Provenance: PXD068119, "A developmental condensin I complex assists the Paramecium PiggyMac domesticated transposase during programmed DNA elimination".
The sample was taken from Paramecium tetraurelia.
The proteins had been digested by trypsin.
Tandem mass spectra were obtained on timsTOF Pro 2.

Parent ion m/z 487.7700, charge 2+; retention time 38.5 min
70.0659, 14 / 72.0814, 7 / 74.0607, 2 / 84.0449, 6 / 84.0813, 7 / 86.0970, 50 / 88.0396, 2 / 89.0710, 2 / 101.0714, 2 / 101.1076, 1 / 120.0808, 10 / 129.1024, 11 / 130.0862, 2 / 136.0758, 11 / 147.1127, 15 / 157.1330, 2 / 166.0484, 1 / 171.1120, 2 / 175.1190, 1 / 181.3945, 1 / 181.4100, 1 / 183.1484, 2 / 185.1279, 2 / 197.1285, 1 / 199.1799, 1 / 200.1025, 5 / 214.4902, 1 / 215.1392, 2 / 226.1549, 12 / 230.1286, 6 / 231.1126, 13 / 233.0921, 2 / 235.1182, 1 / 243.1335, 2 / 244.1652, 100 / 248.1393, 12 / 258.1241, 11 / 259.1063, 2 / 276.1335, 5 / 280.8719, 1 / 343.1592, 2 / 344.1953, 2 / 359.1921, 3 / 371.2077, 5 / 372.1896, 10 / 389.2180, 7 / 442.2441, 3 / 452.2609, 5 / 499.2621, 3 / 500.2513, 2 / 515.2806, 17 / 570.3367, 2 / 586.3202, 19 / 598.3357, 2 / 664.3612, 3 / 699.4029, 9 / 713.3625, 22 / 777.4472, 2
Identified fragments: 147.1127: y1, 244.1652: y2, 359.1921: y3, 515.2806: y5, 586.3202: y6, 699.4029: y7, 276.1335: b2, 389.2180: b3, 129.1024: y1-H2O, 130.0862: y1-NH3, 226.1549: y2-H2O, 258.1241: b2-H2O, 259.1063: b2-NH3, 371.2077: b3-H2O, 372.1896: b3-NH3, 442.2441: b4-H2O, 499.2621: b5-H2O, 500.2513: b5-NH3, 598.3357: b6-H2O, 713.3625: b7-H2O, 101.0714: a1, 248.1393: a2, 157.1330: int(LA-CO), 185.1279: int(LA), 343.1592: int(AGVD), 70.0659: imm P, 72.0814: imm V, 84.0449: imm Q-NH3, 84.0813: imm K-NH3, 86.0970: imm L/I, 88.0396: imm D, 101.1076: imm K, 120.0808: imm F
Peptide call: QFLAGVDPK
Match confidence: firm
Modified residues: none; Molecular formula: C45H71N11O13; Matched intensity: 84%; Bond coverage: 6 of 8; Taxon: Paramecium tetraurelia; Stretches of unproven order: Q1-F2, G5-V6